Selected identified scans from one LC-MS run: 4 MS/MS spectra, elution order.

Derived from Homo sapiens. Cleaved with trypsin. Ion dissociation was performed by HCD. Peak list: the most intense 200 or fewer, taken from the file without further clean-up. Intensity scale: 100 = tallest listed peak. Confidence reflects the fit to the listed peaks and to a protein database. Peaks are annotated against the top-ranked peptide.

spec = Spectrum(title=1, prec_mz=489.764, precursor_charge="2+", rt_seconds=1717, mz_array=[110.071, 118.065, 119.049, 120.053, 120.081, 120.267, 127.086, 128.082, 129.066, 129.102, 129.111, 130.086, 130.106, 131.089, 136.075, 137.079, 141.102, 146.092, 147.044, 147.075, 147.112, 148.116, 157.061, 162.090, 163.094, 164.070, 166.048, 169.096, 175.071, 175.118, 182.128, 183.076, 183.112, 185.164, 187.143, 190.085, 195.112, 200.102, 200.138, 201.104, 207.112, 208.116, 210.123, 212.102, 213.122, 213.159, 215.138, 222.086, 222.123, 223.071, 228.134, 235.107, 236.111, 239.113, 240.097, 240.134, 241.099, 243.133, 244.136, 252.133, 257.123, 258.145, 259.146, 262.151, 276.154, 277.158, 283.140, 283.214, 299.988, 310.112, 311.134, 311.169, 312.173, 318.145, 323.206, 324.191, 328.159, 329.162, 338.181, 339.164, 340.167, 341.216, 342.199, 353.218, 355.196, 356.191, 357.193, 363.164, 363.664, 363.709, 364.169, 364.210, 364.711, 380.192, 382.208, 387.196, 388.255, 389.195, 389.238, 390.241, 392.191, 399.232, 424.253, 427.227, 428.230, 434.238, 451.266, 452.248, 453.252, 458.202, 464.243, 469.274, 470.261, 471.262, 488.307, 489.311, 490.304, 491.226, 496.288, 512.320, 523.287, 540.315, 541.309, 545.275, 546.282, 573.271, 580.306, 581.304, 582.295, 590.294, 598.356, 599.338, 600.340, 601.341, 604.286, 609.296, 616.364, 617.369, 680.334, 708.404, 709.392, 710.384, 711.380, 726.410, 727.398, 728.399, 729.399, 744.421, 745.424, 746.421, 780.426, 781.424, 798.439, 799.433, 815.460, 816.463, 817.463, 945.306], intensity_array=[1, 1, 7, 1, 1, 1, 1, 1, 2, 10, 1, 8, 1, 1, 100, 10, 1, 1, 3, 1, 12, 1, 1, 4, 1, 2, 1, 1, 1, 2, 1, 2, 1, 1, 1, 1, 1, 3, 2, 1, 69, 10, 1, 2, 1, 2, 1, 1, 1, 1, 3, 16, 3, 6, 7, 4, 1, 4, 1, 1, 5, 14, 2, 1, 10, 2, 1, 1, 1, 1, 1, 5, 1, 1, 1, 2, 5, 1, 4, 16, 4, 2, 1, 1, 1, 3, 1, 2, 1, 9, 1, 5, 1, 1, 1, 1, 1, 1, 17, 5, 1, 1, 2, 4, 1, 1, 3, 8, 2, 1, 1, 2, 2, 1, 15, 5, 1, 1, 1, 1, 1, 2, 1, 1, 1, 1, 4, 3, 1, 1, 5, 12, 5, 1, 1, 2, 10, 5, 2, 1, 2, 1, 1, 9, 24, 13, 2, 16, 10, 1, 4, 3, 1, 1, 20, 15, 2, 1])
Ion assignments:
* 147.11 = y1 +K
* 276.15 = y2 +Q(deam)
* 389.24 = y3 +L
* 616.36 = y5 +QV
* 744.42 = y6 +Q
* 815.46 = y7 +A
* 235.11 = b2 +YA
* 363.16 = b3 +Q
* 590.29 = b5 +QV
* 129.10 = y1-H2O
* 130.09 = y1-NH3
* 258.15 = y2-H2O
* 599.34 = y5-NH3
* 727.40 = y6-NH3
* 798.44 = y7-NH3
* 573.27 = b5-NH3
* 207.11 = a2
* 185.16 = VL-CO internal
* 200.10 = AQ internal
* 200.14 = QV-CO internal
* 213.16 = VL internal
* 215.14 = LQ(deam)-CO internal
* 228.13 = QV internal
* 243.13 = LQ(deam) internal
* 257.12 = QQ internal
* 328.16 = AQQ internal
* 341.22 = QVL internal
* 342.20 = VLQ(deam) internal
* 356.19 = QQV internal
* 427.23 = AQQV internal
* 469.27 = QQVL internal
* 470.26 = QVLQ(deam) internal
* 136.08 = imm(Y)
* 130.11 = y1-H2O iso1
* 131.09 = y1-NH3 iso1
* 137.08 = imm(Y) iso1
* 148.12 = y1 iso1
* 201.10 = AQ internal iso1
* 208.12 = a2 iso1
* 236.11 = b2 iso1
* 244.14 = LQ(deam) internal iso1
* 259.15 = y2-H2O iso1
* 277.16 = y2 iso1
* 329.16 = AQQ internal iso1
* 357.19 = QQV internal iso1
* 364.17 = b3 iso1
* 390.24 = y3 iso1
* 428.23 = AQQV internal iso1
* 471.26 = QVLQ(deam) internal iso1
* 600.34 = y5-NH3 iso1
* 601.34 = y5-NH3 iso2
* 617.37 = y5 iso1
* 728.40 = y6-NH3 iso1
* 729.40 = y6-NH3 iso2
* 745.42 = y6 iso1
* 746.42 = y6 iso2
* 816.46 = y7 iso1
* 817.46 = y7 iso2
Sequence: YAQQVLQ(deam)K
Est. probability: 99%
Runners-up: none in contention
Modifications: deamidation on Q7 | Calculated monoisotopic mass: 977.5182 Da | Matched intensity: 71% | Backbone bonds with an ion: 6 of 7 | From protein: Lactosylceramide alpha-2,3-sialyltransferase (ST3GAL5, Q9UNP4) | Protein's organism: Homo sapiens

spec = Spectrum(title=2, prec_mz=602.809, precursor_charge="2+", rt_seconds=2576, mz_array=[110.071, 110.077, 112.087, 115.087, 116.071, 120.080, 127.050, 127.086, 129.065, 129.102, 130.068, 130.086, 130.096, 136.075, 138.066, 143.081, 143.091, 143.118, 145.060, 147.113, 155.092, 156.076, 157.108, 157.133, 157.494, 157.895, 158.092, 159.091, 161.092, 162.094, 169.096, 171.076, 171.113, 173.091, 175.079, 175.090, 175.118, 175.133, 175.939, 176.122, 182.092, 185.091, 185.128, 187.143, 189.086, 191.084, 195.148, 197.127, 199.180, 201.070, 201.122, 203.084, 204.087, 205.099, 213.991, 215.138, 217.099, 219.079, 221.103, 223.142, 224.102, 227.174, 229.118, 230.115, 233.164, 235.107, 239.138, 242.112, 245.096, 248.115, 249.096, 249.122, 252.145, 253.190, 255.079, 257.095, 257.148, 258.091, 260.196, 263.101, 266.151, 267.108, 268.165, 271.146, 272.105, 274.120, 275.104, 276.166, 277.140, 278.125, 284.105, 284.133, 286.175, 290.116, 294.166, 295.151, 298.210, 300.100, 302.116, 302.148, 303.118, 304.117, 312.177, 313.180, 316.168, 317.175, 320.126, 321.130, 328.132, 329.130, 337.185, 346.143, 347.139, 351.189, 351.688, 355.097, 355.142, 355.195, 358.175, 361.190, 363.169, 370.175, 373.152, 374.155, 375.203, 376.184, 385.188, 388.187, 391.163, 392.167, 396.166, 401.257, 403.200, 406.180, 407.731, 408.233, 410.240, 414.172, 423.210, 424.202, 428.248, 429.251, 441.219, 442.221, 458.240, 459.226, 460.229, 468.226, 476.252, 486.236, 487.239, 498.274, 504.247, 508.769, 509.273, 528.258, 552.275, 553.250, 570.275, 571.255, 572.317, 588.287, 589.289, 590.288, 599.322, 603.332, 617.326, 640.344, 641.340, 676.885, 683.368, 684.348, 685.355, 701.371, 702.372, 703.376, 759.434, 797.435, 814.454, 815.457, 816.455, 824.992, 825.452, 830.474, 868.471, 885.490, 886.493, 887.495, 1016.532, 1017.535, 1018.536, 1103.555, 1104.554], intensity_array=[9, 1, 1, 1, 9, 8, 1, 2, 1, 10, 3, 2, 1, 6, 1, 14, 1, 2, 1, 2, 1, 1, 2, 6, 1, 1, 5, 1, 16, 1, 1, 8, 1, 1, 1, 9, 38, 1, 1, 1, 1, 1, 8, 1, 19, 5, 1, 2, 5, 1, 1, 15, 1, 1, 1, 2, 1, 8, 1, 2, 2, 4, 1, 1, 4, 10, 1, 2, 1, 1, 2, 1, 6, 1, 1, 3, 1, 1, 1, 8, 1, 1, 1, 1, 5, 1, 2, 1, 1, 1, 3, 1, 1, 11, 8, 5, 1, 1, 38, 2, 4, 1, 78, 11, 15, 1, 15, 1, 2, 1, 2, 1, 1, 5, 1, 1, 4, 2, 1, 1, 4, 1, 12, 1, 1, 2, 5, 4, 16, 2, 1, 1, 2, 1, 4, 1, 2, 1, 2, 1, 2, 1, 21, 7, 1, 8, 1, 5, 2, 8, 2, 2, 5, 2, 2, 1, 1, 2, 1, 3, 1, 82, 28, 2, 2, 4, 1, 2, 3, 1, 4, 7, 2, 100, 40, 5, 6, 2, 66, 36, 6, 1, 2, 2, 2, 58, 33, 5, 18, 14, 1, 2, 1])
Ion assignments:
* 175.12 = y1 +R
* 312.18 = y2 +H
* 441.22 = y3 +E
* 588.29 = y4 +F
* 701.37 = y5 +L
* 351.19 = y5++
* 814.45 = y6 +L
* 407.73 = y6++
* 885.49 = y7 +A
* 1016.53 = y8 +M
* 508.77 = y8++
* 1103.56 = y9 +S
* 189.09 = b2 +TS
* 320.13 = b3 +M
* 391.16 = b4 +A
* 504.25 = b5 +L
* 617.33 = b6 +L
* 157.11 = y1-H2O
* 158.09 = y1-NH3
* 294.17 = y2-H2O
* 295.15 = y2-NH3
* 423.21 = y3-H2O
* 570.28 = y4-H2O
* 571.26 = y4-NH3
* 684.35 = y5-NH3
* 797.44 = y6-NH3
* 868.47 = y7-NH3
* 171.08 = b2-H2O
* 302.12 = b3-H2O
* 373.15 = b4-H2O
* 486.24 = b5-H2O
* 599.32 = b6-H2O
* 161.09 = a2
* 363.17 = a4
* 476.25 = a5
* 157.13 = AL-CO internal
* 175.09 = MA-CO internal
* 185.13 = AL internal
* 191.08 = SM-CO internal
* 199.18 = LL-CO internal
* 201.07 = SM-H2O internal
* 203.08 = MA internal
* 219.08 = SM internal
* 227.17 = LL internal
* 249.10 = EH-H2O internal
* 267.11 = EH internal
* 272.11 = SMA-H2O internal
* 290.12 = SMA internal
* 298.21 = ALL internal
* 316.17 = MAL internal
* 403.20 = SMAL internal
* 429.25 = MALL internal
* 110.07 = imm(H)
* 112.09 = imm(R-NH3)
* 120.08 = imm(F)
* 162.09 = a2 iso1
* 176.12 = y1 iso1
* 204.09 = MA internal iso1
* 303.12 = b3-H2O iso1
* 313.18 = y2 iso1
* 317.18 = MAL internal iso1
* 321.13 = b3 iso1
* 351.69 = y5++ iso1
* 374.16 = b4-H2O iso1
* 392.17 = b4 iso1
* 408.23 = y6++ iso1
* 442.22 = y3 iso1
* 487.24 = b5-H2O iso1
* 509.27 = y8++ iso1
* 589.29 = y4 iso1
* 590.29 = y4 iso2
* 685.36 = y5-NH3 iso1
* 702.37 = y5 iso1
* 703.38 = y5 iso2
* 815.46 = y6 iso1
* 816.46 = y6 iso2
* 886.49 = y7 iso1
* 887.50 = y7 iso2
* 1017.54 = y8 iso1
* 1018.54 = y8 iso2
* 1104.55 = y9 iso1
Sequence: TSMALLFEHR
Est. probability: 99%
Runners-up: none in contention
Modifications: none | Calculated monoisotopic mass: 1203.6070 Da | Matched intensity: 81% | Backbone bonds with an ion: 9 of 9 | From protein: Lactosylceramide alpha-2,3-sialyltransferase (ST3GAL5, Q9UNP4) | Protein's organism: Homo sapiens

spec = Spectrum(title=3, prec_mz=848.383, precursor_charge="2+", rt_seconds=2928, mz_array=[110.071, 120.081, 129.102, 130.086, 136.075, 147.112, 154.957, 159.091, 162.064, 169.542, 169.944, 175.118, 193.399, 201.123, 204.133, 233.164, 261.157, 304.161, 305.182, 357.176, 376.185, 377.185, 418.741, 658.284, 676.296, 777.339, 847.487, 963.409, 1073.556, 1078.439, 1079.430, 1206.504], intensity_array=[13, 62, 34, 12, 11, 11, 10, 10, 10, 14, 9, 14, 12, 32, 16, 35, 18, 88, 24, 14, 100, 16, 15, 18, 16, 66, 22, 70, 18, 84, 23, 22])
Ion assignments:
* 175.12 = y1 +R
* 304.16 = y2 +E
* 676.30 = y5 +QED
* 777.34 = y6 +T
* 963.41 = y7 +W
* 1078.44 = y8 +D
* 1206.50 = y9 +Q
* 261.16 = b2 +IF
* 376.19 = b3 +D
* 658.28 = y5-H2O
* 233.16 = a2
* 357.18 = DLQ internal
* 120.08 = imm(F)
* 159.09 = imm(W)
* 377.19 = b3 iso1
Sequence: IFDLQDWTQEDER as its M+1 isotope
Est. probability: 90%
Runners-up: none in contention
Modifications: none | Calculated monoisotopic mass: 1693.7584 Da | Matched intensity: 69% | Backbone bonds with an ion: 9 of 12 | From protein: Succinate--CoA ligase [ADP-forming] subunit beta, mitochondrial (SUCLA2, Q9P2R7) | Protein's organism: Homo sapiens

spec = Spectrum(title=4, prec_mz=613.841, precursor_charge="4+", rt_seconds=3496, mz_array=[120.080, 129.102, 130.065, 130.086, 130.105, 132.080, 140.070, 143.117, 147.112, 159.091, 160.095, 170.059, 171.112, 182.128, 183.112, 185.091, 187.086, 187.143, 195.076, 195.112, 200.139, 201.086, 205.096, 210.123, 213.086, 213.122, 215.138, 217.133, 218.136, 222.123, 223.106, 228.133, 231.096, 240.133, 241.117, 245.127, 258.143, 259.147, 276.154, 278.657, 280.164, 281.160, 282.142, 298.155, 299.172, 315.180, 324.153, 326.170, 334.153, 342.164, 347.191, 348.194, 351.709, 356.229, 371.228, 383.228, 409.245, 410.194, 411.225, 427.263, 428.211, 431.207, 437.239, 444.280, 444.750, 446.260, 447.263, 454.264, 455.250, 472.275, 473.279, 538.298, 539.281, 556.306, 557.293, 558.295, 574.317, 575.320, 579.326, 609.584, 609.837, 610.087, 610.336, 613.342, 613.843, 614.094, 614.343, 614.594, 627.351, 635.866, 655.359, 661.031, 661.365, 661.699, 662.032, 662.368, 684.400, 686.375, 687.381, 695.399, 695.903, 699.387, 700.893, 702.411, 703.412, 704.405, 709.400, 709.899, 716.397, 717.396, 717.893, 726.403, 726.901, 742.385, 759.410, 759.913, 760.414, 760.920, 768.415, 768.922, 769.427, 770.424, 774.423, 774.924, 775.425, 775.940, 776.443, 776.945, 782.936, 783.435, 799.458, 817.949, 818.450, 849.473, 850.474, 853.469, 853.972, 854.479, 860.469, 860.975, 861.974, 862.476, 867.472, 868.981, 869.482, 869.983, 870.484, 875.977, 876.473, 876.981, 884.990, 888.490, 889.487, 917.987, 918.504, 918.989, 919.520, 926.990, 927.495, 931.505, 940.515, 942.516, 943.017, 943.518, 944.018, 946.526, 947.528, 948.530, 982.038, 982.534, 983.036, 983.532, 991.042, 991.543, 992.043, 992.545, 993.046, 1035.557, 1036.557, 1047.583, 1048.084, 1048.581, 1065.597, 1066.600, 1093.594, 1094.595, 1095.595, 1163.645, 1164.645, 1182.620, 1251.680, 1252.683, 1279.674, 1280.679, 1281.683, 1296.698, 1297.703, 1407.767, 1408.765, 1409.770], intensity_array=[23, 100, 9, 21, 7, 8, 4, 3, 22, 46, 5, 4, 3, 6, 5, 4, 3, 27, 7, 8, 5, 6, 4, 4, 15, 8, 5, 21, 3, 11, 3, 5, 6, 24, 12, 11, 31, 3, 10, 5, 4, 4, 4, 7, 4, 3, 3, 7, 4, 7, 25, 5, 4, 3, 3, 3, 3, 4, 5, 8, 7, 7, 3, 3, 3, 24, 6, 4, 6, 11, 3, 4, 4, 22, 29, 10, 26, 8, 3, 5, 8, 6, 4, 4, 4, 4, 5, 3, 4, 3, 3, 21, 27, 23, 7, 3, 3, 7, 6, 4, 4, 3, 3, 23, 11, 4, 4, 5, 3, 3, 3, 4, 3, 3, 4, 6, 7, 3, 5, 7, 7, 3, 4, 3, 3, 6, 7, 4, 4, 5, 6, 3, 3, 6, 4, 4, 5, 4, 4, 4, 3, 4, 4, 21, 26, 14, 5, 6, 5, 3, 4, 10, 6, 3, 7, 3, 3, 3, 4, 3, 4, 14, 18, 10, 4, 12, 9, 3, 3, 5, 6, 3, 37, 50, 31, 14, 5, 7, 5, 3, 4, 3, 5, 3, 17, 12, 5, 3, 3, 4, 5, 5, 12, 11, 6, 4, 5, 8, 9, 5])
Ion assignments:
* 147.11 = y1 +K
* 276.15 = y2 +E
* 347.19 = y3 +A
* 446.26 = y4 +V
* 574.32 = y5 +Q
* 702.41 = y6 +K
* 351.71 = y6++
* 888.49 = y7 +W
* 444.75 = y7++
* 1035.56 = y8 +F
* 1182.62 = y9 +F
* 726.40 = y11++ +RL
* 775.94 = y12++ +V
* 868.98 = y13++ +W
* 942.52 = y14++ +F
* 991.04 = y15++ +P
* 661.03 = y15+++
* 1047.58 = y16++ +L
* 258.14 = b2 +KE
* 472.28 = b4 +TL
* 716.40 = b6 +PF
* 579.33 = b9++ +WVR
* 635.87 = b10++ +L
* 709.40 = b11++ +F
* 782.94 = b12++ +F
* 875.98 = b13++ +W
* 129.10 = y1-H2O
* 130.09 = y1-NH3
* 556.31 = y5-H2O
* 557.29 = y5-NH3
* 278.66 = y5-H2O++
* 684.40 = y6-H2O
* 717.40 = y11-H2O++
* 860.47 = y13-NH3++
* 982.04 = y15-H2O++
* 982.53 = y15-NH3++
* 240.13 = b2-H2O
* 241.12 = b2-NH3
* 342.16 = b3-NH3
* 454.26 = b4-H2O
* 455.25 = b4-NH3
* 627.35 = b10-NH3++
* 700.89 = b11-NH3++
* 774.42 = b12-NH3++
* 931.51 = b14-NH3++
* 444.28 = a4
* 609.58 = prec-NH3++++
* 613.84 = prec++++
* 143.12 = VA-CO internal
* 171.11 = VA internal
* 187.14 = TL-CO internal
* 200.14 = QV-CO internal
* 201.09 = AE internal
* 213.09 = ET-H2O internal
* 215.14 = TL internal
* 217.13 = PF-CO internal
* 228.13 = QV internal
* 231.10 = ET internal
* 245.13 = PF internal
* 299.17 = QVA internal
* 315.18 = WK internal
* 334.15 = FW internal
* 356.23 = KQV internal
* 427.26 = KQVA internal
* 428.21 = QVAE internal
* 431.21 = PFW internal
* 686.38 = PFWVR internal
* 799.46 = PFWVRL internal
* 120.08 = imm(F)
* 159.09 = imm(W)
* 130.11 = y1-H2O iso1
* 160.10 = imm(W) iso1
* 218.14 = PF-CO internal iso1
* 259.15 = b2 iso1
* 348.19 = y3 iso1
* 447.26 = y4 iso1
* 473.28 = b4 iso1
* 558.30 = y5-NH3 iso1
* 575.32 = y5 iso1
* 609.84 = prec-NH3++++ iso1
* 610.09 = prec-NH3++++ iso2
* 610.34 = prec-NH3++++ iso3
* 614.09 = prec++++ iso1
* 614.34 = prec++++ iso2
* 614.59 = prec++++ iso3
* 661.37 = y15+++ iso1
* 661.70 = y15+++ iso2
* 662.03 = y15+++ iso3
* 687.38 = PFWVR internal iso1
* 703.41 = y6 iso1
* 709.90 = b11++ iso1
* 717.89 = y11-H2O++ iso1
* 726.90 = y11++ iso1
* 774.92 = b12-NH3++ iso1
* 775.43 = b12-NH3++ iso2
* 776.44 = y12++ iso1
* 776.95 = y12++ iso2
* 783.44 = b12++ iso1
* 860.98 = y13-NH3++ iso1
* 869.48 = y13++ iso1
* 869.98 = y13++ iso2
* 870.48 = y13++ iso3
* 876.47 = b13++ iso1
* 876.98 = b13++ iso2
* 889.49 = y7 iso1
* 943.02 = y14++ iso1
* 943.52 = y14++ iso2
* 944.02 = y14++ iso3
* 983.04 = y15-NH3++ iso1
* 983.53 = y15-NH3++ iso2
* 991.54 = y15++ iso1
* 992.04 = y15++ iso2
* 992.55 = y15++ iso3
* 1036.56 = y8 iso1
* 1048.08 = y16++ iso1
* 1048.58 = y16++ iso2
Sequence: KETLPFWVRLFFWKQVAEK
Est. probability: 99%
Runners-up: none in contention
Modifications: none | Calculated monoisotopic mass: 2451.3467 Da | Matched intensity: 74% | Backbone bonds with an ion: 17 of 18 | From protein: Lactosylceramide alpha-2,3-sialyltransferase (ST3GAL5, Q9UNP4) | Protein's organism: Homo sapiens